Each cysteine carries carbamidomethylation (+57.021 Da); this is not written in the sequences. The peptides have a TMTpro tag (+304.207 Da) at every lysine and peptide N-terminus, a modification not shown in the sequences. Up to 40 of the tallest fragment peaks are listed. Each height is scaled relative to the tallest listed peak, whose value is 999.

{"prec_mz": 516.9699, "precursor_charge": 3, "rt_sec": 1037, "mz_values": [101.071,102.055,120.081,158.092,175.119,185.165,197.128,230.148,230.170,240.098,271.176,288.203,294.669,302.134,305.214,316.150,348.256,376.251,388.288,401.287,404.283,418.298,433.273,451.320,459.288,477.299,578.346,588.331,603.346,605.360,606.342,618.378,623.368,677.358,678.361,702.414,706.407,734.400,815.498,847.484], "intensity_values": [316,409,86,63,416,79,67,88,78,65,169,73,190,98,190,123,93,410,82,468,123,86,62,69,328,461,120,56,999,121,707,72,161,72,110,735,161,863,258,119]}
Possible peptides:
* ATEQLVSDILR 99%
Matched intensity: 83%
Bond coverage: 9 of 10
Protein match: YEATS domain-containing protein 2 (Yeats2, Q3TUF7)
Location: 1348-1358
Organism: Mus musculus
Marked peaks:
y1	175.119
y2	288.203
y3	401.287
y5	603.346
y6	702.414
y7	815.498
b1	376.251
b2	477.299
b3	606.342
b4	734.400
b5	847.484
y1-NH3	158.092
y2-NH3	271.176
b2-H2O	459.288
b3-H2O	588.331
a1	348.256
a3	578.346
a4	706.407
int VSD	302.134
int SDI	316.150
imm. Q	101.071
imm. E	102.055
tag ion	305.214

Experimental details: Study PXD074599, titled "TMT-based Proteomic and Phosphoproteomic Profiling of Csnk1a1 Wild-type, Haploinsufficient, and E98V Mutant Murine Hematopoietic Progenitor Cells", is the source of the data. The origin of the sample is Mus musculus. The sample: material: hematopoietic progenitor cells; extract: total proteome; mixed genotypes: Csnk1a1 wild type, heterozygous floxed, haploinsufficient, E98V mutant; fraction: 28. Proteins were proteolysed with trypsin. Spectra were acquired by HCD fragmentation; the instrument was Orbitrap Exploris 480.